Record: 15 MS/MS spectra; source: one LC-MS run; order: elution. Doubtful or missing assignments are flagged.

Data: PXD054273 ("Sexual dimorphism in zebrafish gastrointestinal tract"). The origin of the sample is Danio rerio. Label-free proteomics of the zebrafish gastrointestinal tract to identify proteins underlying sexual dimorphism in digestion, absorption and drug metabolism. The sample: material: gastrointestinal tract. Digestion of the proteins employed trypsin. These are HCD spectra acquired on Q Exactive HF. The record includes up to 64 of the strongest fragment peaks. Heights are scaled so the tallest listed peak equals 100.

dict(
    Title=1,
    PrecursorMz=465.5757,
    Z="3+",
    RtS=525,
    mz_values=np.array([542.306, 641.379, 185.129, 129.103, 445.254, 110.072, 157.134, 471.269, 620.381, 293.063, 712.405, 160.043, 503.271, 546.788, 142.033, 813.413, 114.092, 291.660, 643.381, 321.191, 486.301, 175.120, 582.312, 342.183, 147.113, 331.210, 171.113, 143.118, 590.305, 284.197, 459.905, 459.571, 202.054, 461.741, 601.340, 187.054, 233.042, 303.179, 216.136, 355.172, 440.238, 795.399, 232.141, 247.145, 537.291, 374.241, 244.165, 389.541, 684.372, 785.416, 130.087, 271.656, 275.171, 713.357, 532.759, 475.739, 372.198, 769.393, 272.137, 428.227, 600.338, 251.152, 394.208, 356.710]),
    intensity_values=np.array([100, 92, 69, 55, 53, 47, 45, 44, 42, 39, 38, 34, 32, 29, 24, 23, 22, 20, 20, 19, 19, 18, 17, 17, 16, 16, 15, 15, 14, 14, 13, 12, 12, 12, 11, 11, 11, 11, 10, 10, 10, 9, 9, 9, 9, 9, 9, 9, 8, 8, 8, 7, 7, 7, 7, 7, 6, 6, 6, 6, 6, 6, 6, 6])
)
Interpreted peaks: y4 = 445.254 | H immonium = 110.072 | b7 = 813.413 | y5 2+ = 291.660 | y1 = 175.120 | y5 = 582.312 | y6 2+ = 342.183 | y3 = 331.210 | precursor-NH3 3+ = 459.905 | precursor-H2O 3+ = 459.571 | b7-H2O = 795.399 | y2 = 232.141 | y10 3+ = 389.541 | a7 = 785.416 | b9 2+ = 532.759 | b8 2+ = 475.739 | y4-NH3 = 428.227
First choice: IDRPTETHNVGR
ID confidence: secure
Theoretical neutral mass: 1393.7062 Da
Explained intensity: 22%
Bonds covered: 7 of 11
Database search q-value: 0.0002

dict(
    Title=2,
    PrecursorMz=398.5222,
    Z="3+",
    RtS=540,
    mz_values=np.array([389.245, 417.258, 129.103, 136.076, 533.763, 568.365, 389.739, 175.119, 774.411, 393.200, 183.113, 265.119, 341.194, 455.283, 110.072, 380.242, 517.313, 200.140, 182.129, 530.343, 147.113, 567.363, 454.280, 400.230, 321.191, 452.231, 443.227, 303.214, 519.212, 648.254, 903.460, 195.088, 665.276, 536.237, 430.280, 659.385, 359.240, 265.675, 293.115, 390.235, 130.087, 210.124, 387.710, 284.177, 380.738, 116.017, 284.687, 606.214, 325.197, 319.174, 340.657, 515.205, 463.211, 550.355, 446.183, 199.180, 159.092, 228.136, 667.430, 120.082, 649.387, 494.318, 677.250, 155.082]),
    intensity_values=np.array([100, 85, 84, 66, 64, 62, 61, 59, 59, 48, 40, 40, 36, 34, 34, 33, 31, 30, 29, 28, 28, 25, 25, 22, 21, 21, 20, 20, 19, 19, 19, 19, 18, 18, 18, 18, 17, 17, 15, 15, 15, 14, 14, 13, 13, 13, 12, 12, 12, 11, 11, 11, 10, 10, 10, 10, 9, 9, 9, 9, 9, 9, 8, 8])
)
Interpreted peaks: y1 = 175.119 | y5 = 517.313 | y4 = 430.280 | y3 = 359.240 | b4 = 606.214 | b3 = 446.183 | b5 = 677.250
First choice: RC(+57.02)EC(+57.02)ASAALR
ID confidence: probable
Theoretical neutral mass: 1192.5441 Da
Explained intensity: 9%
Bonds covered: 6 of 9
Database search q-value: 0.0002
Likely interfering peptide: KYEDEINKR/3 at m/z 398.87, with y2 = 303.214 | y3 = 417.258 | y4 = 530.343 | b4 = 536.237 | y5 = 659.385 | b5 = 665.276 | y6 = 774.411 | y7 = 903.460

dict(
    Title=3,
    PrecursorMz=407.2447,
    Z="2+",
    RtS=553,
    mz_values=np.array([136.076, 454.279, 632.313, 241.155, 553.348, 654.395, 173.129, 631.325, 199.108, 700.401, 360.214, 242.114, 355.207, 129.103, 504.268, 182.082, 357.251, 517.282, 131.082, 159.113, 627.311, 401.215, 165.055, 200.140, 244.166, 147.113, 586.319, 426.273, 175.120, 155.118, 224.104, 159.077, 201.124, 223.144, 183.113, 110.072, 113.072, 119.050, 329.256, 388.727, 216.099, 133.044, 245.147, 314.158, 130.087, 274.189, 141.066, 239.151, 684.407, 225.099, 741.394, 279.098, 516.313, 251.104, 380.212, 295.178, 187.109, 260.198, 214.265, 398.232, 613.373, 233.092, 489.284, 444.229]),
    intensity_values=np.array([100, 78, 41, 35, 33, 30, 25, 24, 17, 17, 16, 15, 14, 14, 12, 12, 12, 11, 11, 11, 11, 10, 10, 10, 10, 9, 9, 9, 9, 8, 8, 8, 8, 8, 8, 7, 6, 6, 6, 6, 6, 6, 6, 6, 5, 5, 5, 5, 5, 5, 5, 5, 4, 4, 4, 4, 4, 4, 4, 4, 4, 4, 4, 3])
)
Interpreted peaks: a2 = 173.129 | y6 = 700.401 | y1-H2O = 129.103 | y2 = 244.166 | y1 = 147.113 | b2 = 201.124 | b2-H2O = 183.113 | y1-NH3 = 130.087 | y5 = 613.373
First choice: ISQIQPK
ID confidence: probable
Theoretical neutral mass: 812.4756 Da
Explained intensity: 12%
Bonds covered: 4 of 6
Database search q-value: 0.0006

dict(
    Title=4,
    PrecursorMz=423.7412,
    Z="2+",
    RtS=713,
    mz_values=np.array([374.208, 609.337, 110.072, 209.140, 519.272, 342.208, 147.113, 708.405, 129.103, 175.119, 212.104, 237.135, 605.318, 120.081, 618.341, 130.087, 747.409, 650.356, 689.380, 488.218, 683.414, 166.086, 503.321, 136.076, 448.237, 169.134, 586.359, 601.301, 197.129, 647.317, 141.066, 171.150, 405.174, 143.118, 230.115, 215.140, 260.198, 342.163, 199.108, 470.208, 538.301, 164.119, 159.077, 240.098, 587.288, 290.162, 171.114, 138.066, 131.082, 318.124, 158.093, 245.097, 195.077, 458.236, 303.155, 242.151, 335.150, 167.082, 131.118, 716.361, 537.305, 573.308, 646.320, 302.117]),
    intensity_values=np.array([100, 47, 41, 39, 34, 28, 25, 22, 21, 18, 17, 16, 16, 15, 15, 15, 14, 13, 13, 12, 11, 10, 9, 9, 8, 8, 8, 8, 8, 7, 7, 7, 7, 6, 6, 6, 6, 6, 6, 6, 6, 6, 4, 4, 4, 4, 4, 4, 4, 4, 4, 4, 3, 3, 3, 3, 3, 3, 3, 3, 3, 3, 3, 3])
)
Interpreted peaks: y7 2+ = 374.208 | y7-CH4SO 2+ = 342.208 | y1 = 147.113 | y1-H2O = 129.103 | y1-NH3 = 130.087 | y7 = 747.409 | y6 = 650.356 | b5 = 488.218 | y7-CH4SO = 683.414 | y5 = 503.321 | a2 = 169.134 | y6-CH4SO = 586.359 | internal PM(+15.99)GSVI = 601.301 | b2 = 197.129 | y4-NH3 2+ = 215.140 | y2 = 260.198 | b5-H2O = 470.208 | b6 = 587.288 | internal PM(+15.99)G = 302.117
First choice: VPM(+15.99)GSVIK
ID confidence: secure
Theoretical neutral mass: 845.4681 Da
Explained intensity: 40%
Bonds covered: 6 of 7
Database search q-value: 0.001

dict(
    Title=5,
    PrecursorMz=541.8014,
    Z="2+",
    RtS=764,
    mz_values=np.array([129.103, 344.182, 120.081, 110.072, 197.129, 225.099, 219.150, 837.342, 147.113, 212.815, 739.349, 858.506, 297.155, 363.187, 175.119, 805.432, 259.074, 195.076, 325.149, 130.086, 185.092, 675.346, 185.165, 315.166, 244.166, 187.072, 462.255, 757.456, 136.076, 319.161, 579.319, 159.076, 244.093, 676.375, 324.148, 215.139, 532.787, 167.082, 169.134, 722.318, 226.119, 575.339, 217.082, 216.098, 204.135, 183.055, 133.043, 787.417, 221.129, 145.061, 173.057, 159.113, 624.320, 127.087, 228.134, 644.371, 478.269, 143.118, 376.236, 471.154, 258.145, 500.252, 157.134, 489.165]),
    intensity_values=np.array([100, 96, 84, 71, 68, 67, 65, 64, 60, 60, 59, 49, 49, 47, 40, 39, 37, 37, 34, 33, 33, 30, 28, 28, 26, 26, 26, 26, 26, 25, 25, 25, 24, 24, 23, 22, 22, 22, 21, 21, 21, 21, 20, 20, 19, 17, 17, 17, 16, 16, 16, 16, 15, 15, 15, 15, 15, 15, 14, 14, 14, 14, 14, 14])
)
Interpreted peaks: H immonium = 110.072 | b2 = 225.099 | y7 = 858.506 | y1 = 175.119 | y6 = 757.456 | y5 = 644.371
First choice: SHTLLVEQR
ID confidence: probable
Theoretical neutral mass: 1081.5880 Da
Explained intensity: 13%
Bonds covered: 4 of 8
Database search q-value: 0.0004
Likely interfering peptide: EM(+15.99)ETLVSEK/2 at m/z 541.26, with y1 = 147.113 | y3 = 363.187 | y4 = 462.255 | y5 = 575.339 | y7 = 805.432

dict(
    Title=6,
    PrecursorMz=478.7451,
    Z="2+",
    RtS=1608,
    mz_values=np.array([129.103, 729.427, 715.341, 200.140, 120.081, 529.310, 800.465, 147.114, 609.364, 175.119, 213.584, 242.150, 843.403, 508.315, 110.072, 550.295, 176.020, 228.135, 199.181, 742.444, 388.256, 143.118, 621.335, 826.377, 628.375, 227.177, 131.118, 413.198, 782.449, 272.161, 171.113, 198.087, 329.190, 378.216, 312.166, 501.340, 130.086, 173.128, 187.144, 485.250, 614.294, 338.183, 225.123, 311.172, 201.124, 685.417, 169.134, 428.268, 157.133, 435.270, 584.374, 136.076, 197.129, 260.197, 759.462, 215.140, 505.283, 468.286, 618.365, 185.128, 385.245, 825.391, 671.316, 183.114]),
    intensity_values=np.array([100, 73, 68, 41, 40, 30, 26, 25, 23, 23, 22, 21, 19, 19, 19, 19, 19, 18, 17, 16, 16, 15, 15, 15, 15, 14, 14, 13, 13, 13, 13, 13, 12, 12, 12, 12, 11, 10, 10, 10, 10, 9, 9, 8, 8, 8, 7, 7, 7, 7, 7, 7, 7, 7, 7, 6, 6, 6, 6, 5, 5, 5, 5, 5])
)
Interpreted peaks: y5 = 715.341 | F immonium = 120.081 | y1 = 175.119 | b2 = 242.150 | y6 = 843.403 | y6-NH3 = 826.377 | y6-H2O 2+ = 413.198 | y3 = 485.250 | y4 = 614.294 | y2 = 338.183 | b2-NH3 = 225.123 | Y immonium = 136.076 | y6-H2O = 825.391
First choice: IQTEFYR
ID confidence: secure
Theoretical neutral mass: 955.4763 Da
Explained intensity: 23%
Bonds covered: 6 of 6
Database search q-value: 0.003

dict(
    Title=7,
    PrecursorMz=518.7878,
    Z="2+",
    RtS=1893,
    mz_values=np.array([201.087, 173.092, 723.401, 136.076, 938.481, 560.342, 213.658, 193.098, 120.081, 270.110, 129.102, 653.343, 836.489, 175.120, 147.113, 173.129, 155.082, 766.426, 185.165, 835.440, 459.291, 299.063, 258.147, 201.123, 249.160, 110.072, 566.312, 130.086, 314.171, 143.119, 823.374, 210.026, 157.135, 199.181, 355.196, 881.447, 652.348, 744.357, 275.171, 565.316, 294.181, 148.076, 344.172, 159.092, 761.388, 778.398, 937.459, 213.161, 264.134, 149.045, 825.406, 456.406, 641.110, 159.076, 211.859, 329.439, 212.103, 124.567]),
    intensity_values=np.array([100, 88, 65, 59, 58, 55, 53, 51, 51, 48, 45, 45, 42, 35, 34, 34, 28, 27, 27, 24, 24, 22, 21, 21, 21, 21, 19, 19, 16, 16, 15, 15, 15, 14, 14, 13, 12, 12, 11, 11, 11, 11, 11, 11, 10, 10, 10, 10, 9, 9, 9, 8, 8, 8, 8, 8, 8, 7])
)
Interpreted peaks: b2 = 201.087 | a2 = 173.092 | y6 = 723.401 | Y immonium = 136.076 | y5 = 560.342 | y1-H2O = 129.102 | y7 = 836.489 | y1 = 147.113 | y4 = 459.291 | y2-NH3 = 258.147 | y1-NH3 = 130.086 | b3 = 314.171 | y2 = 275.171
First choice: AELYTALQK
ID confidence: secure
Theoretical neutral mass: 1035.5601 Da
Explained intensity: 40%
Bonds covered: 6 of 8
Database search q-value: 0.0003

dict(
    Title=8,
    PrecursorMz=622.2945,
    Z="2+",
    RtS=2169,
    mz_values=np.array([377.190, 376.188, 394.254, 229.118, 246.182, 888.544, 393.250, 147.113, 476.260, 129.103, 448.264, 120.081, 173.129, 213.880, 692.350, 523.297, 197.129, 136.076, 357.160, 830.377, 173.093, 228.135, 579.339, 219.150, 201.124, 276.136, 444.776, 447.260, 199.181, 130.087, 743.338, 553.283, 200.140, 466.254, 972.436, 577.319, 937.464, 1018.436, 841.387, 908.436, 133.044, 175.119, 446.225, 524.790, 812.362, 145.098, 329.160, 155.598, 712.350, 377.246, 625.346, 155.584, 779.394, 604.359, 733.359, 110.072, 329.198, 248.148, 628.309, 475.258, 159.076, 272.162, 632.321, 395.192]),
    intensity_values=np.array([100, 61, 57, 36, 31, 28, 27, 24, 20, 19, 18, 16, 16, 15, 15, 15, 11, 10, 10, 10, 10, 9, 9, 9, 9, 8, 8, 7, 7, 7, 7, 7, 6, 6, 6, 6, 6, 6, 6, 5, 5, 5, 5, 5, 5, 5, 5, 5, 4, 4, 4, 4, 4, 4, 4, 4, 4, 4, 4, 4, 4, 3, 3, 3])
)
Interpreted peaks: y4-H2O = 476.260 | F immonium = 120.081 | b2 = 173.093 | y8 = 972.436 | y7 = 841.387 | y8-CH4SO = 908.436 | y1 = 175.119 | a2 = 145.098 | y6 = 712.350 | b3 = 272.162
First choice: TAVMEAM(+15.99)TAFR
ID confidence: probable
Theoretical neutral mass: 1242.5737 Da
Explained intensity: 10%
Bonds covered: 5 of 10
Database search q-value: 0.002

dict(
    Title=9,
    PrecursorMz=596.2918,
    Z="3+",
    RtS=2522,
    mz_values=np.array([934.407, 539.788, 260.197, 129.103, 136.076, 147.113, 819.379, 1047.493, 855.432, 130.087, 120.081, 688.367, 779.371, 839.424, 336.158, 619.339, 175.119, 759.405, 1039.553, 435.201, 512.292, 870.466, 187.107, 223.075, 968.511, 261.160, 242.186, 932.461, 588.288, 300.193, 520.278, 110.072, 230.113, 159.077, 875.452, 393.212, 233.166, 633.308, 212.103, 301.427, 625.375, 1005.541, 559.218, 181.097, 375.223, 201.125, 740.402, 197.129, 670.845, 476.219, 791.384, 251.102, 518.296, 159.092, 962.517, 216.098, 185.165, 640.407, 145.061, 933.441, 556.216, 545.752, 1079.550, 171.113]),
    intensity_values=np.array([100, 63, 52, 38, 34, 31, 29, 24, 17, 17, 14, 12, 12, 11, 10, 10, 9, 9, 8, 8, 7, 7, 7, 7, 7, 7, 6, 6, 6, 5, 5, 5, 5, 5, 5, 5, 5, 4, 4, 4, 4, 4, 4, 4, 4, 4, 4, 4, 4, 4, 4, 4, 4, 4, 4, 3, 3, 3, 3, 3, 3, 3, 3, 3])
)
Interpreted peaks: y7 = 855.432 | y1 = 175.119 | y9 = 1039.553 | y4 = 512.292 | y8 = 968.511 | y9 2+ = 520.278 | H immonium = 110.072 | y5 = 625.375 | y6 = 740.402 | y12 2+ = 670.845 | b2 = 145.061
First choice: GSSSQSDVAIDDISLHR
ID confidence: probable
Theoretical neutral mass: 1785.8493 Da
Explained intensity: 10%
Bonds covered: 9 of 16
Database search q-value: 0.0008

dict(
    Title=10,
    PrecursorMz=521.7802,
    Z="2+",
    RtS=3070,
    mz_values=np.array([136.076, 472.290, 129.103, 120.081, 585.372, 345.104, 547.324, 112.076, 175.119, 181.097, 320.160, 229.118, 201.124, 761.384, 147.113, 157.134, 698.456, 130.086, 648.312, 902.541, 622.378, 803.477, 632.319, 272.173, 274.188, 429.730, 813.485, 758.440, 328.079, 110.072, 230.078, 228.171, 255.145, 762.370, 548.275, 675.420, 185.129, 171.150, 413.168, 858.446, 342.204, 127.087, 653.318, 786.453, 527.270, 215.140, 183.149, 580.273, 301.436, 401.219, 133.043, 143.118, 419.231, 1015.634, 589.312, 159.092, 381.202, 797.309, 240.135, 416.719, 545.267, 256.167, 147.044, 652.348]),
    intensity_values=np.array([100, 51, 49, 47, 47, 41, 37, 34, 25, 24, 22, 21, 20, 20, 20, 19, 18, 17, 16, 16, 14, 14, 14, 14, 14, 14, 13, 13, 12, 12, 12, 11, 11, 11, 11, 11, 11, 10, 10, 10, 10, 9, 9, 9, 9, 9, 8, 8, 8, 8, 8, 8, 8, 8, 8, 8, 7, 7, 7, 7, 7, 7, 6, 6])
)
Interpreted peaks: y4 = 472.290 | y5 = 585.372 | b3 = 345.104 | y1 = 175.119 | y6 = 698.456 | y2 = 272.173 | y7 = 813.485 | b3-NH3 = 328.079 | b2 = 230.078 | y2-NH3 = 255.145 | internal DLI = 342.204
First choice: DNDLISLPR
ID confidence: secure
Theoretical neutral mass: 1041.5455 Da
Explained intensity: 24%
Bonds covered: 6 of 8
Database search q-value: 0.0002

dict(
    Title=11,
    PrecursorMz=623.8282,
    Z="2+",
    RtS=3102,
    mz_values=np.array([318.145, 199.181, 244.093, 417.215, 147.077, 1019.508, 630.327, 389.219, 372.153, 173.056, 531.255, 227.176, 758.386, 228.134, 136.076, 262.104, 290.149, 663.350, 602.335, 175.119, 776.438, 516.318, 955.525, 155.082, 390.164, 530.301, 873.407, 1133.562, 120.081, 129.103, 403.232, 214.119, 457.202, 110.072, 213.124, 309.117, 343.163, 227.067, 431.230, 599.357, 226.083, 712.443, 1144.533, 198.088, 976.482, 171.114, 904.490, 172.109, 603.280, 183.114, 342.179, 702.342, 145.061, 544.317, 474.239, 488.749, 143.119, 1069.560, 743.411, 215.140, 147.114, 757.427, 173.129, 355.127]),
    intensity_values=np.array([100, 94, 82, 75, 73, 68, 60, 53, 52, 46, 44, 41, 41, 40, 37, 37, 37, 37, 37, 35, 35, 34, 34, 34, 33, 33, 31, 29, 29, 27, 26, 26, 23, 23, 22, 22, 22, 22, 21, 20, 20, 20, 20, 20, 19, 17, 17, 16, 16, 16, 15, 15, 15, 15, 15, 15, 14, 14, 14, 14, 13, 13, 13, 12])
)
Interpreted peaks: y8 = 1019.508 | b2 = 228.134 | y2 = 290.149 | y5 = 663.350 | y1 = 175.119 | y6 = 776.438 | y4 = 516.318 | y8-CH4SO = 955.525 | y9 = 1133.562 | y3 = 403.232 | b3 = 343.163 | y7 = 904.490 | y9-CH4SO = 1069.560
First choice: INDQLM(+15.99)LLDR
ID confidence: secure
Theoretical neutral mass: 1245.6387 Da
Explained intensity: 21%
Bonds covered: 9 of 9
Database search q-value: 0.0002

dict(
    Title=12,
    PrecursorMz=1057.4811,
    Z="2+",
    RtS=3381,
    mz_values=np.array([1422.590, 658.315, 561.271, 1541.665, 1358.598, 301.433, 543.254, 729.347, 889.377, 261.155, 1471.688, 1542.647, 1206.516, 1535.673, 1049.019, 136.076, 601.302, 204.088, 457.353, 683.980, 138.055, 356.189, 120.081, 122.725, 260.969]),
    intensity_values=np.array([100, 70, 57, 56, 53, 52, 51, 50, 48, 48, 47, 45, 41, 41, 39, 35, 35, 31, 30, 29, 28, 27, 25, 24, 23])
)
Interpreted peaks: y14 = 1422.590 | y7 = 658.315 | y14-CH4SO = 1358.598 | y8 = 729.347 | y9 = 889.377 | y3 = 261.155 | y12 = 1206.516 | y15 = 1535.673 | Y immonium = 136.076
First choice: SAYGSLITDGM(+15.99)IC(+57.02)AGPNEGGK
ID confidence: probable
Theoretical neutral mass: 2112.9456 Da
Explained intensity: 45%
Bonds covered: 7 of 20
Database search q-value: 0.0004

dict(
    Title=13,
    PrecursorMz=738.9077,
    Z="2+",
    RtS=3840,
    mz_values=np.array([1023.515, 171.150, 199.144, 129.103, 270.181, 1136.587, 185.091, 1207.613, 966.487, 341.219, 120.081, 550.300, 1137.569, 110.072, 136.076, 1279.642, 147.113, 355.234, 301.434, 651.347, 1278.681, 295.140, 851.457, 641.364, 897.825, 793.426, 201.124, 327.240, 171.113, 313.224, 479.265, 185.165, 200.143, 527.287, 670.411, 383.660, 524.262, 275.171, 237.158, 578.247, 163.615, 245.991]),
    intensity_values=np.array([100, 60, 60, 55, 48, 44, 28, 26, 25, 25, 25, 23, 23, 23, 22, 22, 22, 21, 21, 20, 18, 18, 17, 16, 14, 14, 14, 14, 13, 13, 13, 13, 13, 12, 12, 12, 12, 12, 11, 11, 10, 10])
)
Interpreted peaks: y11 = 1023.515 | a2 = 171.150 | b2 = 199.144 | y1-H2O = 129.103 | b3 = 270.181 | y12 = 1136.587 | y13 = 1207.613 | y10 = 966.487 | b4 = 341.219 | F immonium = 120.081 | y6 = 550.300 | y1 = 147.113 | internal VAAL = 355.234 | y7 = 651.347 | y14 = 1278.681 | y9 = 851.457 | y2-NH3 = 201.124 | internal VA = 171.113 | a4 = 313.224 | y5 = 479.265 | y3 = 275.171
First choice: VVAALGDSLTAGFGAK
ID confidence: secure
Theoretical neutral mass: 1475.7984 Da
Explained intensity: 66%
Bonds covered: 11 of 15
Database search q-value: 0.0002

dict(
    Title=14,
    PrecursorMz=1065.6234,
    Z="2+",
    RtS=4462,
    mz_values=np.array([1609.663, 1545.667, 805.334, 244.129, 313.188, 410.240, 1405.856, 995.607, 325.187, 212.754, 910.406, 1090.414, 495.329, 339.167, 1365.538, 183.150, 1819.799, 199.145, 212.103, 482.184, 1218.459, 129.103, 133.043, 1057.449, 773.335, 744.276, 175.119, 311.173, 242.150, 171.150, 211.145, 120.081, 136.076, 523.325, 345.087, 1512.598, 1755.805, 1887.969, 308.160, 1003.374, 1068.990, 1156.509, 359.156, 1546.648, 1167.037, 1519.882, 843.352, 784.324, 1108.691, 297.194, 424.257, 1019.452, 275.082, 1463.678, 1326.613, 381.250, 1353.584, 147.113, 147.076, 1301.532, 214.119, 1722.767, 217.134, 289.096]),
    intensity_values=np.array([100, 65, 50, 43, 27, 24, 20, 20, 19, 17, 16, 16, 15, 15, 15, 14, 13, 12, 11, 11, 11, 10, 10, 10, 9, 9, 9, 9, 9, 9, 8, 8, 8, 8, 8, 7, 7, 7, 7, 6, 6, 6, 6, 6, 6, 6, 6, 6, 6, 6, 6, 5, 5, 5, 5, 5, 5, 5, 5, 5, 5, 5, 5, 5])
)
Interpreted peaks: y13 = 1405.856 | y9 = 995.607 | y1 = 175.119 | b2 = 242.150 | y14 = 1519.882 | y10 = 1108.691
First choice: QIIQQNPSLLPALLQQLGR
ID confidence: uncertain
Alternatives: QIIQQNPSLLPALLQQIGR [uncertain]

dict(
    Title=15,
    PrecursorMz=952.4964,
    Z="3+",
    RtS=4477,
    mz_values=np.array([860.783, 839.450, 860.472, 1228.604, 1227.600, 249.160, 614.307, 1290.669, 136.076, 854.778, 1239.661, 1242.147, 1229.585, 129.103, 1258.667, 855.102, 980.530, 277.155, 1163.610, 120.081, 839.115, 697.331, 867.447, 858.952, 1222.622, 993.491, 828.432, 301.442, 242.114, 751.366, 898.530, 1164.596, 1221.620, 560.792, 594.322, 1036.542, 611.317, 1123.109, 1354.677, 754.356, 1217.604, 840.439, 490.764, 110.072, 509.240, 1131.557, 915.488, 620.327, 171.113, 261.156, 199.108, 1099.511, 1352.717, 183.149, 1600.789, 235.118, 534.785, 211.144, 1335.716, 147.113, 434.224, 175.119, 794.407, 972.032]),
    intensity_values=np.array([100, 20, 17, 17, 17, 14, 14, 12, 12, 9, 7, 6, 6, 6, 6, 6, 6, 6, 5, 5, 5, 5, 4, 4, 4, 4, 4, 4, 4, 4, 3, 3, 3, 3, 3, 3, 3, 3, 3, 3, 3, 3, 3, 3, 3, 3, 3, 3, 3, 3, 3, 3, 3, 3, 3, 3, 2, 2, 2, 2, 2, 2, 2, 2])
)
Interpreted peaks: y10 isotope = 1228.604 | y10 = 1227.600 | a2 = 249.160 | y10 2+ = 614.307 | Y immonium = 136.076 | y1-H2O = 129.103 | b2 = 277.155 | y10-CH4SO = 1163.610 | y8 = 993.491 | y6 = 751.366 | internal PPATQV = 594.322 | H immonium = 110.072 | y4 = 509.240 | y2 = 261.156 | y1 = 147.113
First choice: YLPPATQVC(+57.02)LISATLPHEILEM(+15.99)TNK
ID confidence: probable
Theoretical neutral mass: 2854.4609 Da
Explained intensity: 26%
Bonds covered: 7 of 24
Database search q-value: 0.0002